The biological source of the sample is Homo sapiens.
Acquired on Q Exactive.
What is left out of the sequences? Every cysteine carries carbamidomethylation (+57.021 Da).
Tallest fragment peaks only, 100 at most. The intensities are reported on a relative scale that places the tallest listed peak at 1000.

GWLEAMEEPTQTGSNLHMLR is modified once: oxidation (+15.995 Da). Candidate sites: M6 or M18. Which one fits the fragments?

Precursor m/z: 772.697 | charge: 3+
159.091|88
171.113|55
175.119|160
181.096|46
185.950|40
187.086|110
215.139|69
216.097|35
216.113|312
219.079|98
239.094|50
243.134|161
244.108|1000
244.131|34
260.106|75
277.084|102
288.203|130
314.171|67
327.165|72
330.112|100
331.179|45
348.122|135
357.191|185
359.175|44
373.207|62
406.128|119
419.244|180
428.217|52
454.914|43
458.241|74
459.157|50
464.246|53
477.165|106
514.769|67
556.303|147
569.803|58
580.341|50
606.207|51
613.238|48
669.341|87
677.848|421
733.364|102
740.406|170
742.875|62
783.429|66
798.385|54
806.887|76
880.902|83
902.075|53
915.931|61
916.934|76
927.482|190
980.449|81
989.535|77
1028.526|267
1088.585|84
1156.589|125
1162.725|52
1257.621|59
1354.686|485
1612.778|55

The modification is on M6: GWLEAM[Oxidation]EEPTQTGSNLHMLR. It is M6, and not M18, that fits y(12)++ at 677.848, y(9) at 1028.526 and y(12) at 1354.686.

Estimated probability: 99%
Marked peaks:
- y(1), 175.12
- y(2), 288.20
- y(3), 419.24
- y(4), 556.30
- y(6), 783.43
- y(8), 927.48
- y(8)++, 464.25
- y(9), 1028.53
- y(9)++, 514.77
- y(10), 1156.59
- y(12), 1354.69
- y(12)++, 677.85
- y(14), 1612.78
- y(14)++, 806.89
- y(16)++, 915.93
- y(17)++, 980.45
- b(2), 244.11
- b(3), 357.19
- y(12)-NH3++, 669.34
- y(13)-H2O++, 733.36
- y(14)-NH3++, 798.39
- a(2), 216.11
- int LE-CO, 215.14
- int AM[Oxidation], 219.08
- int LE, 243.13
- int M[Oxidation]E, 277.08
- int LEA, 314.17
- int PTQ, 327.17
- int EAM[Oxidation]-H2O, 330.11
- int EAM[Oxidation], 348.12
- int M[Oxidation]EE, 406.13
- int PTQT, 428.22
- int EAM[Oxidation]E, 477.17
- W immonium, 159.09